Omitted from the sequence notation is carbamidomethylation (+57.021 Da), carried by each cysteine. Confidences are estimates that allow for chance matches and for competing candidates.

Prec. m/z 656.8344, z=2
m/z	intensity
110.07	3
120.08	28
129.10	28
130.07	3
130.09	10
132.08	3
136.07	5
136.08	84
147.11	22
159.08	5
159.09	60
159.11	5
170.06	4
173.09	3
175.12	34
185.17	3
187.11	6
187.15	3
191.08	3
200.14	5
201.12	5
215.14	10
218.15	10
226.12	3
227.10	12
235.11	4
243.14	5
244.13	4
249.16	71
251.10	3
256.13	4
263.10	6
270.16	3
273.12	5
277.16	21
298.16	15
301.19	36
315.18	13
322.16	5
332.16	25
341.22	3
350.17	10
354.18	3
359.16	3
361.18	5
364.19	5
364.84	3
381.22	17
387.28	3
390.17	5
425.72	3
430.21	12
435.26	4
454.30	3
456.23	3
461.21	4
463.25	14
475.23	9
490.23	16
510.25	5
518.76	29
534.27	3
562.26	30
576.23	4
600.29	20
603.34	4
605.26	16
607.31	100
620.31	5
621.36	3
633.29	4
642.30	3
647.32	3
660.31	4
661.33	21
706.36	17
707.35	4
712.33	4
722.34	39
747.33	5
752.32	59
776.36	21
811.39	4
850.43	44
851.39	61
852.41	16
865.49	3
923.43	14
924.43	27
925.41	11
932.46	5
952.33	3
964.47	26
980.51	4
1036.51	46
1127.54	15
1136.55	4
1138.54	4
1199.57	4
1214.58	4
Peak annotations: y(1)-H2O 129.10 | y(1)-NH3 130.09 | imm. Y 136.08 | y(1) 147.11 | imm. W 159.09 | y(2)-H2O 200.14 | y(2)-NH3 201.12 | y(2) 218.15 | internal PE 227.10 | internal YA 235.11 | internal KD 244.13 | a(2) 249.16 | b(2) 277.16 | internal WK 315.18 | y(3)-NH3 364.19 | y(3) 381.22 | internal PEY 390.17 | y(7) 2+ 425.72 | internal WKD 430.21 | internal PEYA 461.21 | y(4) 510.25 | y(8) 2+ 518.76 | y(9) 2+ 600.29 | y(5) 607.31 | b(5) 706.36 | y(6) 722.34 | y(7) 850.43 | b(7) 932.46 | y(8) 1036.51 | y(9) 1199.57
Match: LYWKDPEYAK
Estimated confidence: confident, 99%
Molecular formula: C64H89N13O17; Protein match: Mediator of RNA polymerase II transcription subunit 31 (MED31, Q9Y3C7); Protein positions: 56-65; Taxon: Homo sapiens; Neutral mass: 1311.654 Da; Order taken from the database: none

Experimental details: The sample was prepared from Homo sapiens. Fragmentation = HCD.